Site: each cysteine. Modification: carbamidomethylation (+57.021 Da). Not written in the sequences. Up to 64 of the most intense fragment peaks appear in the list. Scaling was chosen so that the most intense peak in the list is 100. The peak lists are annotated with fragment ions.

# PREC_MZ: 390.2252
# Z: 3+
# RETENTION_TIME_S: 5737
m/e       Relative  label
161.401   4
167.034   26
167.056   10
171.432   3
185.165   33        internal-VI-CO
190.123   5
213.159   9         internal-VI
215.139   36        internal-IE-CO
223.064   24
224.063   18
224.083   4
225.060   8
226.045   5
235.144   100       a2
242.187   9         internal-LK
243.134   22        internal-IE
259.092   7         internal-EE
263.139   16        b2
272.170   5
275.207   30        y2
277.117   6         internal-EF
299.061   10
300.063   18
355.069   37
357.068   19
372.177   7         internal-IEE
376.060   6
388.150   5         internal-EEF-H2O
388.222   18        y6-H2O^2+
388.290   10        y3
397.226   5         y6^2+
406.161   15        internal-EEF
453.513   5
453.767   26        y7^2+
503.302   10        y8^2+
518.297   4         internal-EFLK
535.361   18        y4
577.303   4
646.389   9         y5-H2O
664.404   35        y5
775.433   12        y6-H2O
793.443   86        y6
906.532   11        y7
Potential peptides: {"YVIEEFLKK": 0.99}
Formula: C57H89N11O15
Calculated monoisotopic mass: 1167.6540 Da
Intensity explained: 72%
Backbone bonds with an ion: 7 of 8
From protein: Phenylalanine--tRNA ligase alpha subunit (pheS, O67087)
Species: Aquifex aeolicus
Precursor neutral mass: 1167.654 Da
Stretches of unproven order: none

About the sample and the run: Origin (species): Aquifex aeolicus. Shotgun proteomic profiling of the chemolithoautotrophic hyperthermophile Aquifex aeolicus grown on hydrogen, thiosulfate and CO2, to check which carbon fixation enzymes (reverse TCA cycle, putative Wood-Ljungdahl-like pathway) are produced. These two runs are duplicate total-protein extracts prepared with the S-Trap method; there is no experimental contrast. Recorded for this sample: strain: VF5; material: cells; medium: SME mineral medium with H2/CO2 and thiosulfate; time: late exponential phase; extract: soluble fraction. The enzyme used for digestion was trypsin. The spectra come from Q Exactive, and fragmentation was by HCD.